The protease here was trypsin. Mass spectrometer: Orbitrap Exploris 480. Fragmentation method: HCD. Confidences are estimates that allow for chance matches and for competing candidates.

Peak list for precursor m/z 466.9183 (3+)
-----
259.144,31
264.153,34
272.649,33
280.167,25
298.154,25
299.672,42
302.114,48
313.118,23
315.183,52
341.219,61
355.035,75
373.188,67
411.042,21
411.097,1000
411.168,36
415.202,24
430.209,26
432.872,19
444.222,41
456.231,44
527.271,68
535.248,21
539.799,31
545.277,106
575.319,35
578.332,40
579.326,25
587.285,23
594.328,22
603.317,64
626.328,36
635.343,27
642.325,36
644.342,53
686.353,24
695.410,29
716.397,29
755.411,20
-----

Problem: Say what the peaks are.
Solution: y3 at 341.219, y4^2 at 264.153, y5 at 642.325, y6 at 755.411, b4 at 444.222, b5 at 545.277, b6 at 644.342, b3-H2O at 298.154, b6-H2O at 626.328

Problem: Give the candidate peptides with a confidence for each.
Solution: APFQTVLDWKPP (prob. 99%)

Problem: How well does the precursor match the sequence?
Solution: Calculation gives m/z 466.9187, hence an error of -0.9 ppm.

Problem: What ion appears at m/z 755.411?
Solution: The ion observed at m/z 755.411 is y6. It represents the last 6 residues (LDWKPP), charge 1+.

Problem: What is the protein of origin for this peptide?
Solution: Acetyl-coenzyme A synthetase (acsA, Q1D984), residues 70 to 81.

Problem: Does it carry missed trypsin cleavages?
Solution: Missed sites: 0.